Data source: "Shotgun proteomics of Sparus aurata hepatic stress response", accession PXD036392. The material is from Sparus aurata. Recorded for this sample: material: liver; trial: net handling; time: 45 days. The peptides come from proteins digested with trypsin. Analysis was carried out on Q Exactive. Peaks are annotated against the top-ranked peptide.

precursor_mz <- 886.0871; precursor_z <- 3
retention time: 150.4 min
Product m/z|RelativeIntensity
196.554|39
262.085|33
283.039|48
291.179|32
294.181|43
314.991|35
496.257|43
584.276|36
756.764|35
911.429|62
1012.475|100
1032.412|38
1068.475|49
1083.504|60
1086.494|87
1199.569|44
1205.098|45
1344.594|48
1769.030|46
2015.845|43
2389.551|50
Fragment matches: [(294.181, "y2"), (496.257, "y4"), (911.429, "y8"), (1012.475, "y9"), (1083.504, "y10"), (1344.594, "y12"), (1086.494, "b11"), (1199.569, "b12"), (584.276, "y11-17^2"), (1068.475, "b11-18"), (262.085, "int C[Carbamidomethyl]T")]
Best hit: GAGTDEDVLVEILC[Carbamidomethyl]TATNSDVAMFK, probability 90%
Calculated mass: 2655.2408 Da; Mass error: -0.5 ppm; Intensity explained: 60%; Backbone bonds with an ion: 8 of 24; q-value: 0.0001; Protein's organism: Sparus aurata; Order not shown by the fragments: G1-E11, C14-T15, N18-V21, A22-M23, F24-K25